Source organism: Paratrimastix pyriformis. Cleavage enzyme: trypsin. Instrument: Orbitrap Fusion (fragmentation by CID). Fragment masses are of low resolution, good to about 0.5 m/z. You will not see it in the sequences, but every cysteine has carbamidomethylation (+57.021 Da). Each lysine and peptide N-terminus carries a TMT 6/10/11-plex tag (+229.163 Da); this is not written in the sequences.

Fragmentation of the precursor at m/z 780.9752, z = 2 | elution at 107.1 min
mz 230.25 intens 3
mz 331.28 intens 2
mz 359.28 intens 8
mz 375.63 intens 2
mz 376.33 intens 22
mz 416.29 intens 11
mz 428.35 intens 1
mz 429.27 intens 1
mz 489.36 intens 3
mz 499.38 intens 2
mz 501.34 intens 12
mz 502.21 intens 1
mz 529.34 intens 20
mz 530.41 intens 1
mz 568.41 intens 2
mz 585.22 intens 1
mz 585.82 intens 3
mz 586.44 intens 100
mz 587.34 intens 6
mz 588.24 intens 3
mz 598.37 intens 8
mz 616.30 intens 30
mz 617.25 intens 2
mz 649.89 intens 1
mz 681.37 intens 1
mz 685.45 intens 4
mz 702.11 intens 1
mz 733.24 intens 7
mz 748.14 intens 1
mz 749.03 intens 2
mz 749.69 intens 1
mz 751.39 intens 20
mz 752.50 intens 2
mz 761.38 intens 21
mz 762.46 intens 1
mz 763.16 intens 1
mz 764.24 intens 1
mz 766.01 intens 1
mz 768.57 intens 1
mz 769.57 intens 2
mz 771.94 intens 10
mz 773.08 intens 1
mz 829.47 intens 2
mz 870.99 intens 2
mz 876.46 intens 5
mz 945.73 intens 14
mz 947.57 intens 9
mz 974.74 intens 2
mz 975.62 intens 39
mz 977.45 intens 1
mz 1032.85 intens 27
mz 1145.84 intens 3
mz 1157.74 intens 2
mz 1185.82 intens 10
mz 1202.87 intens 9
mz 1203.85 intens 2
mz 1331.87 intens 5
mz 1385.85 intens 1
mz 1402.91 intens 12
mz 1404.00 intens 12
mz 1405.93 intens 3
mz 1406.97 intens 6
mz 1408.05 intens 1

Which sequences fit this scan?
EGISYPVPLK, firm, 99%

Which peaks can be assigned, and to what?
586.44 (y3) | 975.62 (b7) | 616.30 (b4) | 1032.85 (y7) | 376.33 (y1) | 761.38 (b5-H2O) | 529.34 (b3) | 751.39 (a5) | 945.73 (y6) | 501.34 (a3) | 416.29 (b2) | 1185.82 (b9) | 771.94 (precursor-H2O^2) | 1202.87 (y9) | 947.57 (a7) | 598.37 (b4-H2O) | 359.28 (b1) | 587.34 (y3 13C) | 876.46 (b6) | 685.45 (y4) | 489.36 (y2) | 1145.84 (y8) | 331.28 (a1) | 617.25 (b4 13C) | 1203.85 (y9 13C) | 530.41 (b3 13C) | 762.46 (b5-H2O 13C)